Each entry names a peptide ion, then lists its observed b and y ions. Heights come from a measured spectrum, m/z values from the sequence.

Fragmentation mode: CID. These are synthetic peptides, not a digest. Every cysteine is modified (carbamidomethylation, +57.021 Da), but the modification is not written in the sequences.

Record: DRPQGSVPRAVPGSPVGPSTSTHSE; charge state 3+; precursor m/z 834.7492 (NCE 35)
272.135 4 b2
372.151 10 y3
473.199 4 y4
497.247 7 b4
532.783 4 b10++
560.231 6 y5
582.318 17 b11++
630.844 1 b12++
641.300 1 b6
659.355 7 b13++
661.279 6 y6
670.310 6 y14++
702.871 15 b14++
719.844 1 y15++
740.369 6 b7
748.311 20 y7
751.397 48 b15++
755.363 3 y16++
800.931 58 b16++
845.364 6 y8
877.968 1 b18++
881.940 1 y18++
902.385 18 y9
921.484 14 b19++
931.474 3 y19++
972.008 23 b20++
993.522 6 b9
1001.453 10 y10
1003.500 4 y21++
1015.524 28 b21++
1066.048 100 b22++
1067.530 41 y22++
1098.506 14 y11
1116.056 28 y23++
1134.578 14 b23++
1185.538 1 y12
1339.612 13 y14

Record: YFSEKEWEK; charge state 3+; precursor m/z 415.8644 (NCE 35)
147.113 2 y1
311.139 17 b2
360.190 2 y5++
392.679 2 b6++
398.171 3 b3
462.235 3 y3
468.227 100 y7++
541.761 49 y8++
550.240 1 b8++
591.277 3 y4
719.372 2 y5

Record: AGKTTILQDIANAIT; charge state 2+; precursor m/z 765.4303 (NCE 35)
233.150 2 y2
257.161 6 b3
304.187 1 y3
358.208 3 b4
418.230 2 y4
459.256 5 b5
489.267 6 y5
521.301 1 b10++
556.819 3 b11++
572.340 52 b6
602.351 6 y6
613.841 12 b12++
649.359 99 b13++
685.424 41 b7
701.401 4 y13++
705.901 100 b14++
717.378 12 y7
729.912 5 y14++
813.483 35 b8
845.436 15 y8
928.510 18 b9
958.520 38 y9
1041.594 35 b10
1071.604 4 y10
1112.631 24 b11
1172.652 2 y11
1226.674 10 b12
1273.700 3 y12
1297.711 19 b13